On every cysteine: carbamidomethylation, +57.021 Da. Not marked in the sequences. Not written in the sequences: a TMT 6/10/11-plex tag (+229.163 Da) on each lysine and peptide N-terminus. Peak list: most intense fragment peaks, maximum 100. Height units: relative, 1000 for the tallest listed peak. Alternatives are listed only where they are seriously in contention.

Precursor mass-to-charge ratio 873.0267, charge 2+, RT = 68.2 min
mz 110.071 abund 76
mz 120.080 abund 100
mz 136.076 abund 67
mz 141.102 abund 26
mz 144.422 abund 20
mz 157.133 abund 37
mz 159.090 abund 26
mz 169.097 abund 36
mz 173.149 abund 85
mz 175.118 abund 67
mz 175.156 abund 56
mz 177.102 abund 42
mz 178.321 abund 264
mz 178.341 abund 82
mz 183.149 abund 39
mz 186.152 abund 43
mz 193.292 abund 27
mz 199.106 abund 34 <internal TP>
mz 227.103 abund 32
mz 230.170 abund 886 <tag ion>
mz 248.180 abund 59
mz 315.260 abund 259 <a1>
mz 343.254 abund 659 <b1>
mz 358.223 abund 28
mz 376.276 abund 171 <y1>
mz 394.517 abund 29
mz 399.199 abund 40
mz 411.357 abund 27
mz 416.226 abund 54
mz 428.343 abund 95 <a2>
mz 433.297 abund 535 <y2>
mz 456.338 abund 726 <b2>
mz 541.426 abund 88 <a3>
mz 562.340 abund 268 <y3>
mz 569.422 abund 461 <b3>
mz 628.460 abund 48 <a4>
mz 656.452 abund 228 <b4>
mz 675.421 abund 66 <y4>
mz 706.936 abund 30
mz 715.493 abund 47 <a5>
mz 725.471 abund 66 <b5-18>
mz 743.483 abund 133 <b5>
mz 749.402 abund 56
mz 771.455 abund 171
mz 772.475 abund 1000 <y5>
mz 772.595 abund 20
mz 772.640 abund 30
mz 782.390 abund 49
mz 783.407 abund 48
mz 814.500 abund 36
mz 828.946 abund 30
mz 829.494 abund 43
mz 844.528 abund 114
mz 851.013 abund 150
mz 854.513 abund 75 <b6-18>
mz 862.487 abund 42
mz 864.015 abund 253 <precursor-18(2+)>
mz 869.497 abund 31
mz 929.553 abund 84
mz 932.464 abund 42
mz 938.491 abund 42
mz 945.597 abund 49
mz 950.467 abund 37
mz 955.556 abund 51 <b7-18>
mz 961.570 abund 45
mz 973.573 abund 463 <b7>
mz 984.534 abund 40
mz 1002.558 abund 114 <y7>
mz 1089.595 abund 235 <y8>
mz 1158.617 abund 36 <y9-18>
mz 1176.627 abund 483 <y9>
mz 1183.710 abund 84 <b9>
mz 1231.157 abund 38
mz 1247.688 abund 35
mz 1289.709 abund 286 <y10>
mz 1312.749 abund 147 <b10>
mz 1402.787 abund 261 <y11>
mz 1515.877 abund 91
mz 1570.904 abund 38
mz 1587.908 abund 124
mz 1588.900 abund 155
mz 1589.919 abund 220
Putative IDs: {"LLLSSETPIEGK": 0.99}
Mods: only the fixed ones; Mass error: +0.0 ppm; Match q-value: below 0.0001; Organism: Homo sapiens; Residues whose order the peaks leave open: E6-T7

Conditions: The sample was prepared from Homo sapiens. Experimental condition: material: cultured cells. Digestion: trypsin. Tandem mass spectra were obtained on Orbitrap Fusion Lumos by means of HCD fragmentation.